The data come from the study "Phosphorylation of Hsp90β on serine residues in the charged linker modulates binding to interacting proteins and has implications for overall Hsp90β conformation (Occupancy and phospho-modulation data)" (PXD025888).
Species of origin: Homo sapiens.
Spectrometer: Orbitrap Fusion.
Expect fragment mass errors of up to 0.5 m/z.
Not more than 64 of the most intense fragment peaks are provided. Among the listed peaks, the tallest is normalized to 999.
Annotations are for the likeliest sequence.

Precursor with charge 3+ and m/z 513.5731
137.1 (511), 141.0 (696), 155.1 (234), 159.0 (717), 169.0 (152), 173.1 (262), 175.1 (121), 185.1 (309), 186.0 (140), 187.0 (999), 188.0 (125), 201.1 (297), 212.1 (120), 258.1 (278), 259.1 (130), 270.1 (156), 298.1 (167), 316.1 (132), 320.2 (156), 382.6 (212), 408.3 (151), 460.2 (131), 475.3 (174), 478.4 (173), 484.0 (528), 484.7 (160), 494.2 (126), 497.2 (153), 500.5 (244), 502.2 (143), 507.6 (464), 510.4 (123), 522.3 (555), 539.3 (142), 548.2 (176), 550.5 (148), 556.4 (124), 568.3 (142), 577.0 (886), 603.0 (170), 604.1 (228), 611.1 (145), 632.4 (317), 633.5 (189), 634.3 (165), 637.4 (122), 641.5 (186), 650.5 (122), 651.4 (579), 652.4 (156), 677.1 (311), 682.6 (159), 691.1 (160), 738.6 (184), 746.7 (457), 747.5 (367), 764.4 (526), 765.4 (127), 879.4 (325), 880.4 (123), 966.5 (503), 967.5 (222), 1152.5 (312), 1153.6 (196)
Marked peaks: 137.1 y1-H2O, 155.1 y1, 159.0 a2, 169.0 b2-H2O, 187.0 b2, 258.1 b3, 408.3 y3, 484.0 y8++, 507.6 precursor-H2O+++, 522.3 y4, 548.2 y9++, 577.0 y10++, 641.5 y11++, 651.4 y5, 652.4 y5 13C, 677.1 y12++, 764.4 y6, 765.4 y6 13C, 879.4 y7, 880.4 y7 13C, 966.5 y8, 967.5 y8 13C, 1152.5 y10, 1153.6 y10 13C
Rank 1: ADAEGESDLENSR[+10.0083]K[+8.0142] - 0.99
PTMs: a heavy SILAC label on R13 and a heavy SILAC label on K14; Molecular formula: C47[13C]12H97N13[15N]6O28; Error: -0.0 ppm; Matched intensity: 54%; Protein: Talin-1 (TLN1, Q9Y490); Neutral mass: 1537.697 Da; Order not fixed by the main ion series: A1-D2, S12-R13